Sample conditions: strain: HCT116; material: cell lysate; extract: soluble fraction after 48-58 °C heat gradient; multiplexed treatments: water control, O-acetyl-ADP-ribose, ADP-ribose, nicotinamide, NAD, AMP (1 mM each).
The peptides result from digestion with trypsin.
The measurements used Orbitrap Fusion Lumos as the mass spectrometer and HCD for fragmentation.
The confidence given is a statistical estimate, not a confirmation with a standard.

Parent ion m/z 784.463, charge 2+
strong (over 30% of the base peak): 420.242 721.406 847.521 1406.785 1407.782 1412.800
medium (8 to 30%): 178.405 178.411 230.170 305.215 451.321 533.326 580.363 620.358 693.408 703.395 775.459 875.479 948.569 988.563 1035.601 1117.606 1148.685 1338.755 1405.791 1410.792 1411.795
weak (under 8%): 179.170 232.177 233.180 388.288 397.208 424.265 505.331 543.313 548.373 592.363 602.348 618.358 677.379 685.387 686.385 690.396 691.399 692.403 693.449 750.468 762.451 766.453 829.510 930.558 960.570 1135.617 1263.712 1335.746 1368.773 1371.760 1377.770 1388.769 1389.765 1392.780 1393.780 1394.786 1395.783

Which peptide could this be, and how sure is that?
[TMTpro]-DLSTPGLEK[TMTpro] [very high, 99%]

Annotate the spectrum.
  847.521 y(5)
  721.406 b(4)
  420.242 b(1)
  451.321 y(1)
  620.358 b(3)
  1117.606 b(8)
  948.569 y(6)
  533.326 b(2)
  1148.685 y(8)
  580.363 y(2)
  703.395 b(4)-H2O
  1035.601 y(7)
  988.563 b(7)
  693.408 a(4)
  775.459 p-H2O^2
  305.215 whole tag
  875.479 b(6)
  750.468 y(4)
  693.449 y(3)
  960.570 a(7)
  505.331 a(2)
  602.348 b(3)-H2O
  592.363 a(3)
  829.510 y(5)-H2O
  397.208 int PGLE
  930.558 y(6)-H2O
  424.265 y(5)^2